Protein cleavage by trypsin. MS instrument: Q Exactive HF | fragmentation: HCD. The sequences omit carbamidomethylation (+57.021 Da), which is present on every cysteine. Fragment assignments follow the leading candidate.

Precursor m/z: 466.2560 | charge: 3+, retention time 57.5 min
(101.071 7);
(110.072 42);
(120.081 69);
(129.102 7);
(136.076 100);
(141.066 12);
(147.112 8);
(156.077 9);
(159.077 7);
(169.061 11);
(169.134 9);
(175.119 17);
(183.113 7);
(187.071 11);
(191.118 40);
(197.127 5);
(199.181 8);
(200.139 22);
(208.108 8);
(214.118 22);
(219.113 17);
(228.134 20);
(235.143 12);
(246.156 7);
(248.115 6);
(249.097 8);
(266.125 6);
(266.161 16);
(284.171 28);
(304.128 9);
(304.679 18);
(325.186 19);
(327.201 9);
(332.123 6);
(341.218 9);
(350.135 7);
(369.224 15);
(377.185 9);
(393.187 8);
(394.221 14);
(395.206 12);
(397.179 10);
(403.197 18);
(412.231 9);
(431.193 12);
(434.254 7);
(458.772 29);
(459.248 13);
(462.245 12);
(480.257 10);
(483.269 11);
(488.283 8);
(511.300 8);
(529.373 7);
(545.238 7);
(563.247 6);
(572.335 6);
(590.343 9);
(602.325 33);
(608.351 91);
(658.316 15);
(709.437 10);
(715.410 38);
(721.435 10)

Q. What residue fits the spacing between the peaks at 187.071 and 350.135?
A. Spacing 163.064 -> tyrosine (Y), residue mass 163.063.

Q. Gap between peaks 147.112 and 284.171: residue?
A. Gap 137.059: histidine (H), residue mass 137.059.

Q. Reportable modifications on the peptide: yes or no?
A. No, none.

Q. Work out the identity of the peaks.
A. Y immonium = 136.076 | y5 = 608.351 | H immonium = 110.072 | y2 = 284.171 | internal PVQ = 325.186 | y5²⁺ = 304.679 | y2-H2O = 266.161 | b6-H2O = 658.316 | y3-H2O = 394.221 | b4-H2O = 431.193 | internal PVQH = 462.245 | y3-NH3 = 395.206 | b2-H2O = 169.061 | b2 = 187.071 | y6 = 721.435 | internal VNL = 327.201 | y3 = 412.231 | internal NLL = 341.218 | y1 = 147.112 | y4 = 511.300 | y1-H2O = 129.102 | b5-H2O = 545.238 | Q immonium = 101.071 | a2 = 159.077 | b3 = 350.135 | b5 = 563.247 | b3-H2O = 332.123

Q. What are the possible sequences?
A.
1. EGYVNLLPVQHK	very high, 99%